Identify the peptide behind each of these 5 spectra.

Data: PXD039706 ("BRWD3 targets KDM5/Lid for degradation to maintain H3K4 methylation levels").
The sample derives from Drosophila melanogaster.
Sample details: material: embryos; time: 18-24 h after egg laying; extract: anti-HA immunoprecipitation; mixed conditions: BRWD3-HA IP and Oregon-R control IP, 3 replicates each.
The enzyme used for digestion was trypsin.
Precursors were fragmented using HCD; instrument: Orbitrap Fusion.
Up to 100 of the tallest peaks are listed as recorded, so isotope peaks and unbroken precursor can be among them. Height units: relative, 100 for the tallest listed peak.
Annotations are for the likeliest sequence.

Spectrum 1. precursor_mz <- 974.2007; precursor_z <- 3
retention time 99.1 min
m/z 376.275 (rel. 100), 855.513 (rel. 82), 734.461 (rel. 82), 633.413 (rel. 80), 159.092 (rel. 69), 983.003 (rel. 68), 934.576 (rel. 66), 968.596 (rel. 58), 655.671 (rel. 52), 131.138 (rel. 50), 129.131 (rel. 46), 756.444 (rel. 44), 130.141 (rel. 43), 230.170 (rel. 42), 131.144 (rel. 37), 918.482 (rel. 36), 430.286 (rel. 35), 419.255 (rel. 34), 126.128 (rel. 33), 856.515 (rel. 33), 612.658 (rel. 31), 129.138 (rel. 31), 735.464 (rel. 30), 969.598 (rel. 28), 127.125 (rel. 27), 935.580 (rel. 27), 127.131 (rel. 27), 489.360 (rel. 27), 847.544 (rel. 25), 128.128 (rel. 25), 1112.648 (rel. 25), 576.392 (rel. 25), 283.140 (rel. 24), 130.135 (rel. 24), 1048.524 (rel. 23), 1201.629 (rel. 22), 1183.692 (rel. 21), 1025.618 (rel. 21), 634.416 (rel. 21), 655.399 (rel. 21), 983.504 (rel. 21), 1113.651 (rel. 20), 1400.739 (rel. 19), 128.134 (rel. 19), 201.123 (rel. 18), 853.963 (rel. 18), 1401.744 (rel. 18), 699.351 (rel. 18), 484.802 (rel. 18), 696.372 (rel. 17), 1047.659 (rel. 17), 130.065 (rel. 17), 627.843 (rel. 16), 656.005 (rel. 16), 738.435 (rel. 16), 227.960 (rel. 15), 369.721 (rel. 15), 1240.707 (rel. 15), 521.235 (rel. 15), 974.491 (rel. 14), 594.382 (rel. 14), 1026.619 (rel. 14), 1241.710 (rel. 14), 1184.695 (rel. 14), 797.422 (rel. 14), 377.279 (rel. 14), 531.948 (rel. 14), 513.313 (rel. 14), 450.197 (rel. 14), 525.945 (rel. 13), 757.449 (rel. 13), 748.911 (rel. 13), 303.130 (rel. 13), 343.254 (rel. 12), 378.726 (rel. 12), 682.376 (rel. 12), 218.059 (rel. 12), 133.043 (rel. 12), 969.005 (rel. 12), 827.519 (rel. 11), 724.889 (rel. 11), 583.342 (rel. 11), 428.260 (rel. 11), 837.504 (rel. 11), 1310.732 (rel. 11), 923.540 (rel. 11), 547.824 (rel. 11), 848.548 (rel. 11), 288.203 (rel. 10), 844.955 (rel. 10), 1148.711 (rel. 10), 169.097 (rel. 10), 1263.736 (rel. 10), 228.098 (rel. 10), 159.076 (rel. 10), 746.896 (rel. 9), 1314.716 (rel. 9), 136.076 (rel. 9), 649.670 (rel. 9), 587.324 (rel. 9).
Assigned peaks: 126.13 reporter, 127.13 reporter, 127.13 reporter, 128.13 reporter, 128.13 reporter, 129.13 reporter, 129.14 reporter, 130.14 reporter, 130.14 reporter, 131.14 reporter, 131.14 reporter, 133.04 Imm-C(cam), 159.08 int SA, 159.09 Imm-W, 201.12 int TV, 218.06 int GC(cam), 230.17 whole tag, 343.25 b1, 376.28 y1, 377.28 y1 isotope, 430.29 b2, 489.36 y2, 576.39 y3, 633.41 y4, 634.42 y4 isotope, 655.40 b4, 734.46 y5, 735.46 y5 isotope, 738.44 b5-H2O, 756.44 b5, 757.45 b5 isotope, 827.52 a6, 837.50 b6-H2O, 847.54 y6, 848.55 y6 isotope, 855.51 b6, 856.52 b6 isotope, 934.58 y7, 935.58 y7 isotope, 968.60 b7, 969.60 b7 isotope, 1025.62 b8, 1026.62 b8 isotope, 1047.66 y8, 1112.65 b9, 1113.65 b9 isotope, 1148.71 y9, 1183.69 b10, 1184.70 b10 isotope, 1240.71 b11, 1241.71 b11 isotope, 1263.74 y10, 1400.74 b12, 1401.74 b12 isotope
Candidate: (tmt)-LSPQTVLGSAGC(cam)WADTLSLTGSIK(tmt), 99%
Molecular formula: C123[13C]8H216N30[15N]2O40S | Matched intensity: 67%

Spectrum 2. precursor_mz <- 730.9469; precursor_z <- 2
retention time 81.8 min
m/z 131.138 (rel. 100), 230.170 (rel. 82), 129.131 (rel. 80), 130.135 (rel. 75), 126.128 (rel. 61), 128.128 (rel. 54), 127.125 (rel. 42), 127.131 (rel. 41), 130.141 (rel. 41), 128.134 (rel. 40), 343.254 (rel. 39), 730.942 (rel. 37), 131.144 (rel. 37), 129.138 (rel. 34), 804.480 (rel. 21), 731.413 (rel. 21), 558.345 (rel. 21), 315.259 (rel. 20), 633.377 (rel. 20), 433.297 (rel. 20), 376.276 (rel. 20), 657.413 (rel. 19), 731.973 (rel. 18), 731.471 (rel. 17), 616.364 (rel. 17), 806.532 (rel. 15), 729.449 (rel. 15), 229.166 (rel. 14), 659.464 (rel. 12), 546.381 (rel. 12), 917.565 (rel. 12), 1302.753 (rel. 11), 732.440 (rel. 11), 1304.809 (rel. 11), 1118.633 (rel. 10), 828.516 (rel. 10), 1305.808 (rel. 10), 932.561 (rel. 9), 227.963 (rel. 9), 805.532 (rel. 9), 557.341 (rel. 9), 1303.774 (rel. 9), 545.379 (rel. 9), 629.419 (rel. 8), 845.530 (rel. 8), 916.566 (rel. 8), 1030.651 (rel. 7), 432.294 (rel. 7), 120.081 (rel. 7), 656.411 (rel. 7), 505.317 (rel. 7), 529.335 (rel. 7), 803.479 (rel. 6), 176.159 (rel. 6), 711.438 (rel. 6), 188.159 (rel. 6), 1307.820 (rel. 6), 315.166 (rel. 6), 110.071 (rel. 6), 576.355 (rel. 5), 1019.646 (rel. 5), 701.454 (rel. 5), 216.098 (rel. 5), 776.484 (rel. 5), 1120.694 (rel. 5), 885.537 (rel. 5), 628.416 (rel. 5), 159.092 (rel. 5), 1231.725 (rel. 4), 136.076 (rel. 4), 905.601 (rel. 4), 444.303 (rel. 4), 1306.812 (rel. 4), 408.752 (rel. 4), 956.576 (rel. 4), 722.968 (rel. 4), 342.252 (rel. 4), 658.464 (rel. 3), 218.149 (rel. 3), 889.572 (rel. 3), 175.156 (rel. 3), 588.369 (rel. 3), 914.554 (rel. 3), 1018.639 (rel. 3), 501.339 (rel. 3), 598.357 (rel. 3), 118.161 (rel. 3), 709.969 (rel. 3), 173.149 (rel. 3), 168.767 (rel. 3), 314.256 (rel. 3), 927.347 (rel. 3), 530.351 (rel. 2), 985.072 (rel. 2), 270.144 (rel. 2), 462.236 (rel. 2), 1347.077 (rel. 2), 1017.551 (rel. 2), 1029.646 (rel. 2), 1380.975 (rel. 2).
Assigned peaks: 126.13 reporter, 127.13 reporter, 127.13 reporter, 128.13 reporter, 128.13 reporter, 129.13 reporter, 129.14 reporter, 130.14 reporter, 130.14 reporter, 131.14 reporter, 131.14 reporter, 159.09 Imm-W, 230.17 whole tag, 315.26 a1, 343.25 b1, 376.28 y1, 501.34 a2, 505.32 y2, 529.34 b2, 558.35 y3-H2O, 576.36 y3, 588.37 a3, 598.36 b3-H2O, 616.36 b3, 633.38 y4, 711.44 b4-H2O, 730.94 precursor^2+, 828.52 b5, 845.53 y6, 885.54 b6, 914.55 y7-H2O, 932.56 y7, 956.58 b7, 1118.63 y8
Candidate: (tmt)-LWSLVGAEK(tmt), 99%
Molecular formula: C63[13C]8H115N13[15N]2O17 | Matched intensity: 67%

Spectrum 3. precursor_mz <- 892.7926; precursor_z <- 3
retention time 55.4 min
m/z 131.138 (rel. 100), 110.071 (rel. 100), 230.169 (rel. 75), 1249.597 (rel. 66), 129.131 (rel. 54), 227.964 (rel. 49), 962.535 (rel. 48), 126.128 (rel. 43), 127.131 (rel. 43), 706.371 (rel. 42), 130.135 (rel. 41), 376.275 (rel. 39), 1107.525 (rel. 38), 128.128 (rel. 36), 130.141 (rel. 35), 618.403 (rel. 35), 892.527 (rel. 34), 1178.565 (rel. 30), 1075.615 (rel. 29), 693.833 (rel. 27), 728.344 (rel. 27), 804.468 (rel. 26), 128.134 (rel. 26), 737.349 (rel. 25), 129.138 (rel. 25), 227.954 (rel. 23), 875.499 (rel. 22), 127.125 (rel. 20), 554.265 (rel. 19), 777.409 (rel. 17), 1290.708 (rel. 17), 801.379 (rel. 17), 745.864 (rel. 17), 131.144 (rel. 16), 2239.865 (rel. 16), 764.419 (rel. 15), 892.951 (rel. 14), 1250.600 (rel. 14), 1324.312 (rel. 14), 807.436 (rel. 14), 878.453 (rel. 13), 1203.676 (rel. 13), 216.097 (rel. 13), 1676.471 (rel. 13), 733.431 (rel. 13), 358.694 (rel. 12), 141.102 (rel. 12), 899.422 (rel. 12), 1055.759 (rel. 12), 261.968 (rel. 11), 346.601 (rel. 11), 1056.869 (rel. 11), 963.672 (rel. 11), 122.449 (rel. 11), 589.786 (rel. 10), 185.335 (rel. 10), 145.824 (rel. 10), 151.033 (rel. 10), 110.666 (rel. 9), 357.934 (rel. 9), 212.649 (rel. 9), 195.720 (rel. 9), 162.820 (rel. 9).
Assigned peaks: 110.07 Imm-H, 126.13 reporter, 127.13 reporter, 127.13 reporter, 128.13 reporter, 128.13 reporter, 129.13 reporter, 129.14 reporter, 130.14 reporter, 130.14 reporter, 131.14 reporter, 131.14 reporter, 216.10 int TN, 230.17 whole tag, 376.28 y1, 618.40 y3, 693.83 b12^2+, 706.37 b5, 728.34 b13-H2O^2+, 733.43 y4, 737.35 b13^2+, 777.41 b6, 801.38 b14^2+, 804.47 y5, 875.50 y6, 878.45 b7, 962.54 y7, 1075.62 y8, 1107.53 b9, 1178.57 b10, 1203.68 y9, 1249.60 b11, 1250.60 b11 isotope, 1290.71 y10
Candidate: (tmt)-YGGAQATNDAAHSQISAADLEK(tmt), 99%
Molecular formula: C108[13C]8H184N30[15N]2O40 | Matched intensity: 74%

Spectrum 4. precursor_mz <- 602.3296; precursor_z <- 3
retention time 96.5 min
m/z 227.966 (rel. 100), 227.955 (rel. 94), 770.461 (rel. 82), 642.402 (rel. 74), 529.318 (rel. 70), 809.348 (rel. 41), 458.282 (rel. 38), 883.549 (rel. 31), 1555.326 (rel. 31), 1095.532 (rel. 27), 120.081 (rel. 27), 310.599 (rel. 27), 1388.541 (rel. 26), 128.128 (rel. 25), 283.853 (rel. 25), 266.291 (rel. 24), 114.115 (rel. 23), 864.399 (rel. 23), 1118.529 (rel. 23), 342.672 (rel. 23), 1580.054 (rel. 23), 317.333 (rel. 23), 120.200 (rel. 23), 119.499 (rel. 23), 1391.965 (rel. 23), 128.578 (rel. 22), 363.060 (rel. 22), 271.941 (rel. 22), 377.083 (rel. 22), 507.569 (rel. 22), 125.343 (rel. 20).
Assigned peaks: 128.13 reporter, 458.28 b2, 529.32 b3, 642.40 b4, 770.46 b5, 809.35 y7, 883.55 b6
Candidate: (tmt)-IDAIQLIMDTETGR, 90%
Molecular formula: C74[13C]4H134N19[15N]O26S | Matched intensity: 33%

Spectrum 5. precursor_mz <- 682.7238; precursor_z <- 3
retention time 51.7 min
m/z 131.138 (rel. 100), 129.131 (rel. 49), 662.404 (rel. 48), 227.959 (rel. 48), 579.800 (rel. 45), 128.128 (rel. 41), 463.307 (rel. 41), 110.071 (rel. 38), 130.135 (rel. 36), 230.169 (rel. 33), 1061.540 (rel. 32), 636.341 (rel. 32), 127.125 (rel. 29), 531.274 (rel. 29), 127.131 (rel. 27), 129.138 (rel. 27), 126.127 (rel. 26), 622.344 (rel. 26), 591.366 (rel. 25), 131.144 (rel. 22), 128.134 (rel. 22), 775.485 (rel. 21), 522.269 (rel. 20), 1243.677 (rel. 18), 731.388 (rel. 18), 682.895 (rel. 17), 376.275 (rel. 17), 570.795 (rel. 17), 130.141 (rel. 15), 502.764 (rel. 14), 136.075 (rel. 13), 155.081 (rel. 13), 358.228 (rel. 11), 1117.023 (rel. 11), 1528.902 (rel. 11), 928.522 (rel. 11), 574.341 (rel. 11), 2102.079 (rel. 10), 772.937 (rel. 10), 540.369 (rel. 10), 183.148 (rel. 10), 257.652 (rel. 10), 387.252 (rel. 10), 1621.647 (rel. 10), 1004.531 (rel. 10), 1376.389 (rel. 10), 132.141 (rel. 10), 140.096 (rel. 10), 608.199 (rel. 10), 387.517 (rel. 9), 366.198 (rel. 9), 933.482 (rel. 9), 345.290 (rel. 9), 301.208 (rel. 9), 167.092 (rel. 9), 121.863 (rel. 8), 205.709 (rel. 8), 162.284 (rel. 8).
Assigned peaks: 126.13 reporter, 127.13 reporter, 127.13 reporter, 128.13 reporter, 128.13 reporter, 129.13 reporter, 129.14 reporter, 130.14 reporter, 130.14 reporter, 131.14 reporter, 131.14 reporter, 132.14 reporter isotope, 155.08 int GP, 230.17 whole tag, 366.20 b4^2+, 376.28 y1, 463.31 y2, 502.76 b7^2+, 522.27 b8-H2O^2+, 531.27 b8^2+, 570.80 b9-H2O^2+, 574.34 y3-NH3, 579.80 b9^2+, 591.37 y3, 636.34 b10^2+, 662.40 y4, 731.39 b4, 775.49 y5, 1061.54 b8
Candidate: (tmt)-RTEDVSSGPLLAQSK(tmt), 99%
Molecular formula: C82[13C]8H154N22[15N]2O29 | Matched intensity: 68%